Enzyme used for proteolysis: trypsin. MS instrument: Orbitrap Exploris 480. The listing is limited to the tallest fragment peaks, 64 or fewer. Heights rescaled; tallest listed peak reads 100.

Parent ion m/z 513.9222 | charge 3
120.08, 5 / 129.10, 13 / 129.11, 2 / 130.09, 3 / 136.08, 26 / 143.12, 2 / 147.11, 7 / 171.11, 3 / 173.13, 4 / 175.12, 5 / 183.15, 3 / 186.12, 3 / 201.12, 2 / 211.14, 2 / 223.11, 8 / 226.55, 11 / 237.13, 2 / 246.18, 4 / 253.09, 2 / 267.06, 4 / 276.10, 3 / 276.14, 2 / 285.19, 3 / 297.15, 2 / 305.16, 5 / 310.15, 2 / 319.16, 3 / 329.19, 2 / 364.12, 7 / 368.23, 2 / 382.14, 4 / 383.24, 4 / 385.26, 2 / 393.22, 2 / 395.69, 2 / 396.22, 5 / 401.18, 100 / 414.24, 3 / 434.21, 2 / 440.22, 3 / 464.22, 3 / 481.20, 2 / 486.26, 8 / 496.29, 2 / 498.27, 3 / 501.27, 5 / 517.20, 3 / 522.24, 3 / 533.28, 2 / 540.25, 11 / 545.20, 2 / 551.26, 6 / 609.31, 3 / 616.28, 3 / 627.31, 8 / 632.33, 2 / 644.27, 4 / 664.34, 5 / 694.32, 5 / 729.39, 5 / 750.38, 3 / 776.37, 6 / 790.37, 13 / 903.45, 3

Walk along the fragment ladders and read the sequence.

The 3+ precursor at m/z 513.9222 corresponds to a neutral mass of 1538.745 Da.

y ions read from the C-terminal end; the starting point is water plus a proton (19.018):
y1 147.11: +128.09 = K
y2 246.18: +99.07 = V
y3 383.24: +137.06 = H
y4 498.27: +115.03 = D
y5 627.31: +129.04 = E
y6 790.37: +163.06 = Y
y7 903.45: +113.08 = L/I
From the last y ion to the whole peptide (MH+): 636.30 = a gap, not read here

Reading the b ions from the N-terminus, with a proton (1.007) as the start:
b2 276.14: +275.13 = a gap, perhaps F + Q, or K + M(+15.99)
b4 540.25: +264.11 = a gap, perhaps T + Y
b6 750.38: +210.13 = a gap, perhaps L/I + P

Between the cleavages of b 540.25 and y 903.45, by the precursor mass: 97.06 = P

These singly charged ions give only part of the sequence: [gap 275.13][gap 264.11]PLYEDHVK. L is written for L/I.

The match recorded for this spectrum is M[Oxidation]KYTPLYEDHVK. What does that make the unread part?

M[Oxidation]K accounts for the 275.13 gap (calc. 275.130).
YT accounts for the 264.11 gap (calc. 264.111).
Peptide mass: 1538.744 Da (calculated).

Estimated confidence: secure, 99%
Annotated peaks:
136.08	Imm-Y
790.37	y6
129.10	y1-H2O
540.25	b4
627.31	y5
147.11	y1
305.16	y5-H2O++
383.24	y3
382.14	int. EDH
246.18	y2
498.27	y4
609.31	y5-H2O
130.09	y1-NH3
319.16	b5++
522.24	b4-H2O
750.38	b6
903.45	y7
481.20	int. EDHV
545.20	int. YEDH
310.15	b5-H2O++
395.69	y6++
276.14	b2